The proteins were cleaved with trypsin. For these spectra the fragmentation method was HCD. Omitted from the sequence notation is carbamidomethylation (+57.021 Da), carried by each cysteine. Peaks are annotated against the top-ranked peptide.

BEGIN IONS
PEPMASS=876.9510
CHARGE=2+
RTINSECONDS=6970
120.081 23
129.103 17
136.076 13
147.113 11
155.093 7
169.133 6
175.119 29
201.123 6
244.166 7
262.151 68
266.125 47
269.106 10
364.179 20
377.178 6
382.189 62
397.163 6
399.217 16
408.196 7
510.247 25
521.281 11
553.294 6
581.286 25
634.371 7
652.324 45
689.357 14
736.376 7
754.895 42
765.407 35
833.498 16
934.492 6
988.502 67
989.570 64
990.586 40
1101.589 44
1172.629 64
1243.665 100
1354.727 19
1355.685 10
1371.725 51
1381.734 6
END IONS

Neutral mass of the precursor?
The calculation (m/z − 1.00728) × 2 returns 1751.887 Da.

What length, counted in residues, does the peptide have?
A total of 16 residues.

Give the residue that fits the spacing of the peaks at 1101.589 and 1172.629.
That is a gap of 71.040, so it matches alanine (A) (residue mass 71.037).

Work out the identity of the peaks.
175.119 is y1 +R, 262.151 is y2 +S, 377.178 is y3 +D, 689.357 is y6 +ALQ, 988.502 is y9 +LGQ(+0.98), 1101.589 is y10 +L, 1172.629 is y11 +A, 1243.665 is y12 +A, 1371.725 is y13 +Q, 754.895 is y14++ +H, 382.189 is b3 +LMH, 510.247 is b4 +Q, 581.286 is b5 +A, 652.324 is b6 +A, 765.407 is b7 +L, 364.179 is b3-H2O, 553.294 is a5, 266.125 is internal HQ, 269.106 is internal MH, 397.163 is internal MHQ, 408.196 is internal HQAA

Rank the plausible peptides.
#1 LMHQAALLGQ(+0.98)ALQDSR, probability 95%

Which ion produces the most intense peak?
The signal at m/z 1243.665 is annotated y12: the last 12 residues (AALLGQALQDSR), charge 1+.

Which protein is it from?
Thioredoxin reductase 1, cytoplasmic (TXNRD1, Q16881), residues 219 to 234.

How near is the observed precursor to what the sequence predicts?
The deviation from the calculated m/z of 876.9567 is -6.5 ppm.

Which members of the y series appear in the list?
y1, y2, y3, y6, y9, y10, y11, y12, y13 and y14.